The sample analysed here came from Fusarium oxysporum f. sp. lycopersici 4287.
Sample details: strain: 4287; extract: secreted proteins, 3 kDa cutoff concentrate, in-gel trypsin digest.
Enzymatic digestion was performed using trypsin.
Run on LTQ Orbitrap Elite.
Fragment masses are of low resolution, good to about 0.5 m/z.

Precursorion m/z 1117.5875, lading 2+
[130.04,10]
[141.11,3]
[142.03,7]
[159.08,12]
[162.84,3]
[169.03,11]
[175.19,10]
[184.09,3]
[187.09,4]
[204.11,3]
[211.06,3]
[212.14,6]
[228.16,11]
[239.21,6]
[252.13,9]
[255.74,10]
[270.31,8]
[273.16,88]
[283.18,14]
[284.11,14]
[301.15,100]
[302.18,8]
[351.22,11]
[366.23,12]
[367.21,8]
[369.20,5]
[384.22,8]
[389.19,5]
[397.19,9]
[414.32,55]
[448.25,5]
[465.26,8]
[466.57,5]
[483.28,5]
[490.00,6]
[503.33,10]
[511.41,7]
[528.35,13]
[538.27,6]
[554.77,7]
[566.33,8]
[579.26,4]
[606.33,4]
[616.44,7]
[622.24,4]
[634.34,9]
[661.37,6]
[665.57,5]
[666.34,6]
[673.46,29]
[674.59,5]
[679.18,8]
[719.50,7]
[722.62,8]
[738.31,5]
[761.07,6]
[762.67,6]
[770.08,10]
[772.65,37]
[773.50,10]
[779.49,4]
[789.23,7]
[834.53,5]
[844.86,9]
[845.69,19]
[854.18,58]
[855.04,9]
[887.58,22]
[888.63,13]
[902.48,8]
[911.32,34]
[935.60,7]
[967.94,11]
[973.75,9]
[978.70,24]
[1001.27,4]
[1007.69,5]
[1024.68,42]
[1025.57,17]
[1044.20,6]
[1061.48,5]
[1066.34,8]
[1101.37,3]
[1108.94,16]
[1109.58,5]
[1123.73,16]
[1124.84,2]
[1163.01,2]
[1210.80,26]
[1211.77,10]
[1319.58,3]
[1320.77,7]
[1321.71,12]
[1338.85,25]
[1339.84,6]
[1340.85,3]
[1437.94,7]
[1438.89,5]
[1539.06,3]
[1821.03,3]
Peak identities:
* 175.19 = y1
* 503.33 = y4
* 616.44 = y5
* 673.46 = y6
* 772.65 = y7
* 887.58 = y8
* 1024.68 = y9
* 1123.73 = y10
* 1210.80 = y11
* 1338.85 = y12
* 1437.94 = y13
* 719.50 = y13++
* 1539.06 = y14
* 770.08 = y14++
* 854.18 = y16++
* 1821.03 = y17
* 911.32 = y17++
* 967.94 = y18++
* 301.15 = b2
* 414.32 = b3
* 528.35 = b4
* 270.31 = y2-H2O
* 1320.77 = y12-H2O
* 1321.71 = y12-NH3
* 761.07 = y14-H2O++
* 283.18 = b2-H2O
* 284.11 = b2-NH3
* 397.19 = b3-NH3
* 511.41 = b4-NH3
* 779.49 = b7-H2O
* 273.16 = a2
* 1108.94 = p-H2O++
* 159.08 = Imm-W
* 674.59 = y6 M+1
* 773.50 = y7 M+1
* 888.63 = y8 M+1
* 1025.57 = y9 M+1
* 1124.84 = y10 M+1
* 1211.77 = y11 M+1
* 1339.84 = y12 M+1
* 1438.89 = y13 M+1
Putative peptide: NWINPATVQSVHDVGLNTIR
P(correct): 99%
Error: +0.0 ppm | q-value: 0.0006 | Source protein: glucan endo-1,6-beta-glucosidase (FOXG_02921, A0A0J9UID5) | Protein positions: 110-129 | Organism: Fusarium oxysporum | Measured neutral mass: 2233.160 Da | Order not fixed by the main ion series: N1-W2, P5-A6, N17-I19